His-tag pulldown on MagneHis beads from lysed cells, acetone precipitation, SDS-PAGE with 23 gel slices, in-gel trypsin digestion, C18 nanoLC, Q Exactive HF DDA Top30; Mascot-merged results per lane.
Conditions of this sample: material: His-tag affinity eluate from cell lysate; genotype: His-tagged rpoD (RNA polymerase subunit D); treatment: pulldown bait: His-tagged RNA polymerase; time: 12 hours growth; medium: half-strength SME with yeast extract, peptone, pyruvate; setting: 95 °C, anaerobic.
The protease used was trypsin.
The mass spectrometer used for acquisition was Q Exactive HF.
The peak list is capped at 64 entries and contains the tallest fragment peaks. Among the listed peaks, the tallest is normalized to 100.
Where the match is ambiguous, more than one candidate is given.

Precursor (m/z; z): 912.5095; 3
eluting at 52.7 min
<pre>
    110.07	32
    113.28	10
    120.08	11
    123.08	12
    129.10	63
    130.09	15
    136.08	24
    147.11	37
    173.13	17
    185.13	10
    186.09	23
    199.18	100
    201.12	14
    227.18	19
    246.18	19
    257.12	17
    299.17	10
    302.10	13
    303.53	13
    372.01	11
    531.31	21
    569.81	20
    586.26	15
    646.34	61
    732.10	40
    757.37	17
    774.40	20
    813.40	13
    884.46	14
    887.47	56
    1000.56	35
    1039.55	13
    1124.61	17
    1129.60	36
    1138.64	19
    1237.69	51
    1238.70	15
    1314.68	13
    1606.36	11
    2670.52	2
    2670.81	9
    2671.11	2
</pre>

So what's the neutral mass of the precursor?
2734.507 Da, which is the difference m/z − 1.00728 multiplied by 3.

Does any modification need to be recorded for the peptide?
No modification to report.

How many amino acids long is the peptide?
25 amino acid residues.

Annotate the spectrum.
199.18 → a2
129.10 → y1-H2O
646.34 → y6
887.47 → y8
1237.69 → b11
147.11 → y1
1129.60 → y10
1000.56 → y9
110.07 → imm H
136.08 → imm Y
186.09 → AN internal
531.31 → y5
774.40 → y7
569.81 → b10^2
1138.64 → b10
246.18 → y2
227.18 → b2
257.12 → ANA internal
757.37 → y7-NH3
173.13 → y3^2
130.09 → y1-NH3
1039.55 → b9
302.10 → DGE internal
1314.68 → y12
299.17 → LAN internal
185.13 → LA internal

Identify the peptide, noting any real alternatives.
LIGYDIHLNVVLANAELLQDGEVVK
P(correct): 99%
Runners-up: nothing close

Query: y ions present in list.
y1, y2, y3, y5, y6, y7, y8, y9, y10 and y12.

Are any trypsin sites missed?
No missed cleavages.

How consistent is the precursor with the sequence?
The mass error is +5.9 ppm, as the calculated m/z is 912.5041.